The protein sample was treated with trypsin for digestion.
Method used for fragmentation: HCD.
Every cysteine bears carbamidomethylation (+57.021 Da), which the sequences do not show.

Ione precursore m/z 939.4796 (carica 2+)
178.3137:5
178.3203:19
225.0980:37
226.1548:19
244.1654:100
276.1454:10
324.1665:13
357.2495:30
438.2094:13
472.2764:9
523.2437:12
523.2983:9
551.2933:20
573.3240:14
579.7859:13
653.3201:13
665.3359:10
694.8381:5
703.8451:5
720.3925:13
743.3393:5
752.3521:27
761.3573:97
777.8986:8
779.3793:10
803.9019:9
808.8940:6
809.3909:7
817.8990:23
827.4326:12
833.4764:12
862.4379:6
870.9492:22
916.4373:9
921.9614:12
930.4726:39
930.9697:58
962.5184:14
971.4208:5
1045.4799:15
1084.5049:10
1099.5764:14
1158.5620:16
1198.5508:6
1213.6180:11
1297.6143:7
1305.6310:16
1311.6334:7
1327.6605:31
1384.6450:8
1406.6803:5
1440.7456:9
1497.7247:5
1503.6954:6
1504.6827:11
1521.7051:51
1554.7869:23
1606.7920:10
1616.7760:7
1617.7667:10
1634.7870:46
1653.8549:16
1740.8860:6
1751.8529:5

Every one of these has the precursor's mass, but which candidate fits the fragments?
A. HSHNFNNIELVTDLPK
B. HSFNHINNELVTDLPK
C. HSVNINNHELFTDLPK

Answer: C
The b and y ions that match come to 17 for A, 17 for B and 36 for C.

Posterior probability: 99%
Identified fragments:
225.10: b2
226.15: y2-H2O
244.17: y2
324.17: b3
357.25: y3
438.21: b4
472.28: y4
523.24: b9^2
523.30: a5
551.29: b5
573.32: y5
579.79: b10^2
653.32: b11^2
665.34: b6
694.84: b12-H2O^2
703.85: b12^2
720.39: y6
752.35: b13-H2O^2
761.36: b13^2
777.90: y13^2
779.38: b7
808.89: b14-H2O^2
809.39: b14-NH3^2
817.90: b14^2
827.43: y14^2
833.48: y7
862.44: y15-NH3^2
870.95: y15^2
916.44: b8
930.47: p-H2O^2
930.97: p-NH3^2
962.52: y8
1045.48: b9
1099.58: y9
1158.56: b10
1213.62: y10
1305.63: b11
1327.66: y11
1406.68: b12
1440.75: y12
1503.70: b13-H2O
1504.68: b13-NH3
1521.71: b13
1554.79: y13
1606.79: a14
1616.78: b14-H2O
1617.77: b14-NH3
1634.79: b14
1653.85: y14
1740.89: y15